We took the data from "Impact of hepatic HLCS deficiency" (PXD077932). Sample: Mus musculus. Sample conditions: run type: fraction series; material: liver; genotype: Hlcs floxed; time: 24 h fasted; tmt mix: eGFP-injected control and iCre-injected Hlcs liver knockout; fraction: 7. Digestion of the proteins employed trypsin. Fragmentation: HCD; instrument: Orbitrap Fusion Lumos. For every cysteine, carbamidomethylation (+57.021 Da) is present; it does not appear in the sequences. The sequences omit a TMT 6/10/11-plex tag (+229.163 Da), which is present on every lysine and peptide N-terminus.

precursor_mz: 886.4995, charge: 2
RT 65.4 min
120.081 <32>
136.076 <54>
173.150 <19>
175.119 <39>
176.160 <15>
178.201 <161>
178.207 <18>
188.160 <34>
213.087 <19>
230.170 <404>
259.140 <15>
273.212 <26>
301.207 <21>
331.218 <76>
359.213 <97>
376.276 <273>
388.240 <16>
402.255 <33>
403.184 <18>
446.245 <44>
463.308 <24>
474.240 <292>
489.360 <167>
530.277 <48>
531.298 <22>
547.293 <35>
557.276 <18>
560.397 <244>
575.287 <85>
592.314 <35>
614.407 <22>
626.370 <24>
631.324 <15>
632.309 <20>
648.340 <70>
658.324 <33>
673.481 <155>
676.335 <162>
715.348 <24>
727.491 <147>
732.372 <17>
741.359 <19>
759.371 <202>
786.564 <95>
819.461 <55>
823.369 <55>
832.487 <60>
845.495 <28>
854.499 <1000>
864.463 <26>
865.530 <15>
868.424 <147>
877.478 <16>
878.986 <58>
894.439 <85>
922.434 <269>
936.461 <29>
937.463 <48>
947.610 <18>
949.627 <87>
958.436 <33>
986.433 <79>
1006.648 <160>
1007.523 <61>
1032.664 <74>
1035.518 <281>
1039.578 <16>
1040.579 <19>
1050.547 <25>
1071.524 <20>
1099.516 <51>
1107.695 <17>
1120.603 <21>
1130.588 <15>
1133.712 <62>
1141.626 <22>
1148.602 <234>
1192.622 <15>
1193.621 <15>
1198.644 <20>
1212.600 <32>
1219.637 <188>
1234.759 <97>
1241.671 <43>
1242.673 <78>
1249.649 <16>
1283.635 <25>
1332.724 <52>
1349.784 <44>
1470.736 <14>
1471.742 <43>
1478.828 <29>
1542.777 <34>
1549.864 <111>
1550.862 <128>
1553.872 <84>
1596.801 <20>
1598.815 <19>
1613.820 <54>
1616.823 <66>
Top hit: EDTTM[+15.9949]YLLALK (99%)
Formula: C74[13C]8H136N14[15N]2O24S; Protein: Microsomal triglyceride transfer protein large subunit (Mttp, O08601); Organism: Mus musculus; Observed mass: 1770.984 Da; Order not shown by the fragments: none
Matched peaks: Imm-Y = 136.076, cleaved tag = 230.170, a1 = 331.218, b1 = 359.213, y1 = 376.276, a2 = 446.245, b2 = 474.240, y2 = 489.360, a3 = 547.293, b3-H2O = 557.276, y3 = 560.397, b3 = 575.287, a4 = 648.340, b4-H2O = 658.324, y4 = 673.481, b4 = 676.335, b5-CH4SO = 759.371, y5 = 786.564, b5 = 823.369, precursor-CH4SO²⁺ = 854.499, b6-CH4SO = 922.434, y6 = 949.627, a6 = 958.436, b6 = 986.433, y7-CH4SO = 1032.664, b7-CH4SO = 1035.518, a7 = 1071.524, b7 = 1099.516, y8-CH4SO = 1133.712, b8-CH4SO = 1148.602, b8 = 1212.600, b9-CH4SO = 1219.637, y9-CH4SO = 1234.759, b9 = 1283.635, b10-CH4SO = 1332.724, y10-CH4SO = 1349.784
Likely also present: ANDTTFGLAAGVFTR (2+, m/z 885.47): y1 = 175.119, b3 = 530.277, b4 = 631.324, b5 = 732.372, b7 = 936.461